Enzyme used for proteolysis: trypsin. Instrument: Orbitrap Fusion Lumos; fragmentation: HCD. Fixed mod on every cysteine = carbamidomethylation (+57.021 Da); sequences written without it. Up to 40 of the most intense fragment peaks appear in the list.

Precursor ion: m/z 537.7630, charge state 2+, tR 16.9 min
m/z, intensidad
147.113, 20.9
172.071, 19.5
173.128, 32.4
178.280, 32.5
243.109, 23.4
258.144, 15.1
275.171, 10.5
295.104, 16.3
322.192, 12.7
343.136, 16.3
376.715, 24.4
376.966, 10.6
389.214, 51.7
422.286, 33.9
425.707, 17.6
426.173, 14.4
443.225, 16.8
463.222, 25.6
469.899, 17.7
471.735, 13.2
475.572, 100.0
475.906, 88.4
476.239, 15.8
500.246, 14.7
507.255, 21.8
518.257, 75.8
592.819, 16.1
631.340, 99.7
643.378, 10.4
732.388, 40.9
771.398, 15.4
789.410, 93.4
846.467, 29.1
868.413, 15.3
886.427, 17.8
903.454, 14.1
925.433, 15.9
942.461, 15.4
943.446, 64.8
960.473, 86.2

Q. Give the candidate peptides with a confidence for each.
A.
* [Carbamyl]-AGNGTLENQK, fairly high

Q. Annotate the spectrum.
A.
y1: 147.11
y2: 275.17
y3: 389.21
y4: 518.26
y5: 631.34
y6: 732.39
y7: 789.41
y8: 903.45
y9: 960.47
b2: 172.07
b4: 343.14
y2-17: 258.14
y4-18: 500.25
y7-18: 771.40
y8-17: 886.43
y8-18^2: 443.23
y9-18: 942.46
y9-17: 943.45
y9-18^2: 471.74
b5-18: 426.17
int NQ: 243.11

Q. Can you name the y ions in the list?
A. y1, y2, y3, y4, y5, y6, y7, y8 and y9.

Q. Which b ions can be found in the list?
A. b2 and b4.

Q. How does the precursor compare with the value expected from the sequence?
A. The calculated m/z comes out at 537.7624, for an error of +1.2 ppm.

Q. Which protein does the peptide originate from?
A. Nuclear factor of activated T-cells 5 (NFAT5, O94916, Homo sapiens), residues 250 to 259.